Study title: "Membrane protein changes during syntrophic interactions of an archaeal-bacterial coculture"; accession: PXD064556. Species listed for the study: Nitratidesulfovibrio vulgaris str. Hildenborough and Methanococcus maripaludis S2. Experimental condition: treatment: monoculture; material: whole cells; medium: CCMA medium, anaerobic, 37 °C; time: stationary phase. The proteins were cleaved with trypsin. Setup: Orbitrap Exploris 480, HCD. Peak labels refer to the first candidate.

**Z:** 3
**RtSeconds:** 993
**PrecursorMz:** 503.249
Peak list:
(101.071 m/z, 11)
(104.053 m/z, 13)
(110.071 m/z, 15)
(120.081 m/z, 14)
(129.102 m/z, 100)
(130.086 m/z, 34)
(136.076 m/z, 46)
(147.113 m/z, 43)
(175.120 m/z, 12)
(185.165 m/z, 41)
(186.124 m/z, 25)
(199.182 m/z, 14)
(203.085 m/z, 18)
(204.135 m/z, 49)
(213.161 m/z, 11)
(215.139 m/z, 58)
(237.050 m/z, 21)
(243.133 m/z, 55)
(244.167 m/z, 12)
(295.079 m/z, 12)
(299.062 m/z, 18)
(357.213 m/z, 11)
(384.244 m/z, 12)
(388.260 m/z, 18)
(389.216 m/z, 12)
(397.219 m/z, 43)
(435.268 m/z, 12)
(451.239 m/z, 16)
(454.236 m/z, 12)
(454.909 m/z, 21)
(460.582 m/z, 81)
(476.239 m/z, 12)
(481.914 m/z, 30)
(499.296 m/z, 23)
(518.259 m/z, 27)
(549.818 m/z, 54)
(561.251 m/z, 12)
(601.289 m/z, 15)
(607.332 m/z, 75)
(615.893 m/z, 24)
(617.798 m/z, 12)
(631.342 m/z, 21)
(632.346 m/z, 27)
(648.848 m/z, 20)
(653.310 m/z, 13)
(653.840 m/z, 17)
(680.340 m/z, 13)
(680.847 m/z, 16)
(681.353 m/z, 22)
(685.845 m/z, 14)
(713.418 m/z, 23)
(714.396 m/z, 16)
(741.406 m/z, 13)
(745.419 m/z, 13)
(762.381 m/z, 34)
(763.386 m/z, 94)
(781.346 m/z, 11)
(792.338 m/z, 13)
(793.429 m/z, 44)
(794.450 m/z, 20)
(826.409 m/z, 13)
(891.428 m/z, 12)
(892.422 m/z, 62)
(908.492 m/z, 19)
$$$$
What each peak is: y1 +K 147.113, y2 +G 204.135, y4 +AL 388.260, y7 +PLD 713.418, y7^2 357.213, y8^2 +R 435.268, y9^2 +Q 499.296, y10^2 +T 549.818, y11^2 +D 607.332, y12^2 +M[Oxidation] 680.847, y12^3 454.236, b2 +M[Oxidation]M[Oxidation] 295.079, y1-H2O 129.102, y1-NH3 130.086, y2-H2O 186.124, y12-CH4SO^2 648.848, parent-CH4SO^3 481.914, immonium Q 101.071, immonium M 104.053, y12^2 iso1 681.353
Rank 1: M[Oxidation]M[Oxidation]DTQRPLDALGK 99%
Modifications: oxidation on M1 and oxidation on M2
Molecular formula: C61H106N18O22S2
Calculated monoisotopic mass: 1506.7170 Da
Bond coverage: 9 of 12
Protein match: Putative snRNP Sm-like protein (MMP1148, Q6LY45)
Protein's organism: Methanococcus maripaludis
Order taken from the database: P7-D9, A10-L11